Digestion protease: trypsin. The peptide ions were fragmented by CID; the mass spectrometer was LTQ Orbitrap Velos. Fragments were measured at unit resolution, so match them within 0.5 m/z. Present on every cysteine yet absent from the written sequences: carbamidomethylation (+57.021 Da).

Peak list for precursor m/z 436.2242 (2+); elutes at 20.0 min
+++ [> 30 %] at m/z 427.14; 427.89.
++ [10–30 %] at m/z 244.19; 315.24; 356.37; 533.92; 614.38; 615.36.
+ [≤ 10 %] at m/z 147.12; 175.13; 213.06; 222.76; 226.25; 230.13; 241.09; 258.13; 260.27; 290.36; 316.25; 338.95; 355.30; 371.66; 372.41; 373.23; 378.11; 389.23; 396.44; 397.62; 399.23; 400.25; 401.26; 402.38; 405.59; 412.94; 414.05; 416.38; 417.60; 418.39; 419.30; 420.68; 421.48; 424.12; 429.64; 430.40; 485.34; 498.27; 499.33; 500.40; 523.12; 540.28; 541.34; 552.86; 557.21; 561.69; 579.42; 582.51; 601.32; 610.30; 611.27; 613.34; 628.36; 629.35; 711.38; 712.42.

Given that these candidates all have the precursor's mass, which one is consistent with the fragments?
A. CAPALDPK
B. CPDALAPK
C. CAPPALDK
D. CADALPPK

Answer: B
Matched b and y ions: 6 for A, 12 for B, 4 for C and 6 for D.

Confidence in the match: 99%
Assignments:
147.12,y1
244.19,y2
315.24,y3
614.38,y6
711.38,y7
356.37,y7(2+)
258.13,b2
373.23,b3
557.21,b5
628.36,b6
610.30,b6-H2O
230.13,a2
427.14,prec-H2O(2+)
629.35,b6 iso1